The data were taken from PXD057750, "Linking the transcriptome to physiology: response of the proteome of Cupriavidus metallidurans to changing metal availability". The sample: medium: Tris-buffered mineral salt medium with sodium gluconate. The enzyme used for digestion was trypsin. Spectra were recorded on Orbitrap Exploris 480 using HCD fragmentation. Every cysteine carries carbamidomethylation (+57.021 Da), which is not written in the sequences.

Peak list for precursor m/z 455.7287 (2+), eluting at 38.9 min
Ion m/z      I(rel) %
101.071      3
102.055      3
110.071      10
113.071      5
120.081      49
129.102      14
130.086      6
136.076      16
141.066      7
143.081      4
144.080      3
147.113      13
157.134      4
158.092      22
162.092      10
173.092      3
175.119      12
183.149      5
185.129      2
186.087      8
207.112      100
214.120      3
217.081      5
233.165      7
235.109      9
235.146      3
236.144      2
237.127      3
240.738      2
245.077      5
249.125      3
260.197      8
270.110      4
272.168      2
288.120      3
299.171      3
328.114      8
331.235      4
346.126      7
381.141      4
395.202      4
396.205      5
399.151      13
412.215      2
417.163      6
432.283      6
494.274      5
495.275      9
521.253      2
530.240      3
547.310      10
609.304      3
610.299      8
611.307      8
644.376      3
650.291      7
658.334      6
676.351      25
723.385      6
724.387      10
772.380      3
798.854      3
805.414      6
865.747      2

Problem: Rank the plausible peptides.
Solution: SFEDTALK [99%]

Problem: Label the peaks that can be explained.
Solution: 102.055 = immonium E; 120.081 = immonium F; 129.102 = y1-H2O; 130.086 = y1-NH3; 147.113 = y1; 157.134 = int. AL-CO; 173.092 = int. TA; 185.129 = int. AL; 207.112 = a2; 217.081 = int. DT; 235.109 = b2; 245.077 = int. ED; 260.197 = y2; 270.110 = int. DTA-H2O; 288.120 = int. DTA; 328.114 = int. EDT-H2O; 331.235 = y3; 346.126 = int. EDT; 412.215 = y7++; 417.163 = int. EDTA; 432.283 = y4; 547.310 = y5; 676.351 = y6; 805.414 = y7-H2O

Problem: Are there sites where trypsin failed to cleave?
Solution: Count: 0.

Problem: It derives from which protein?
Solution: Large ribosomal subunit protein uL1 (rplA, Q1LI17), residues 179 to 186.

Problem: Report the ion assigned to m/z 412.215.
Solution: The ion y7++ accounts for m/z 412.215: the last 7 residues (FEDTALK), charge 2+.

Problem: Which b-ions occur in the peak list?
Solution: b2.